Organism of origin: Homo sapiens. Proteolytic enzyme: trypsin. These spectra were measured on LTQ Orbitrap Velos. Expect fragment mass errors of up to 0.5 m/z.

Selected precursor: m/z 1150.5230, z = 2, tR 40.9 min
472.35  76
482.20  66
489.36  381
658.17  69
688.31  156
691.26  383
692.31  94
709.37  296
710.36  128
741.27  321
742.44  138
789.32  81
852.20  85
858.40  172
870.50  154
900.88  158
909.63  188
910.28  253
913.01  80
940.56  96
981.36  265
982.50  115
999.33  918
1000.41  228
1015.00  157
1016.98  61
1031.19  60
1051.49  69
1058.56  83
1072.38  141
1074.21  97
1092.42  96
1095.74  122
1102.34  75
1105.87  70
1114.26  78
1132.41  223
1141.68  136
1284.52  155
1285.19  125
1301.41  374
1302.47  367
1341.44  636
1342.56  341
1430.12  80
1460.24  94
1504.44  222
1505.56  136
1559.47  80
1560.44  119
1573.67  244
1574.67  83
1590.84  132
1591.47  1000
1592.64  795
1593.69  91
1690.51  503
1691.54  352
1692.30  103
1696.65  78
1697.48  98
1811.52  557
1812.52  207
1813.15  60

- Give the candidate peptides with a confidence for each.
  [Gln->pyro-Glu]-QC[Carbamidomethyl]PLKVSYGIGDEEHDQEGR
Confidence in the match: 99%
Other possibilities: n/a

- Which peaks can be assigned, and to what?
  489.36: y4; 741.27: y6 +HD; 999.33: y8 +EE; 1114.26: y9 +D; 1341.44: y12 +GIG; 1504.44: y13 +Y; 1591.47: y14 +S; 1690.51: y15 +V; 909.63: y16^2 +K; 1015.00: y18^2 +PL; 482.20: b4; 709.37: b6 +KV; 1301.41: b12; 1559.47: b14 +EE; 1696.65: b15 +H; 1811.52: b16 +D; 852.20: y7-H2O; 981.36: y8-H2O; 900.88: y16-H2O^2; 691.26: b6-H2O; 1284.52: y11 or b12-NH3; 1141.68: parent-H2O^2; 710.36: b6 M+1; 742.44: y6 M+1; 982.50: y8-H2O M+1; 1000.41: y8 M+1; 1302.47: b12 M+1; 1342.56: y12 M+1; 1505.56: y13 M+1; 1592.64: y14 M+1; 1691.54: y15 M+1; 1697.48: b15 M+1; 1812.52: b16 M+1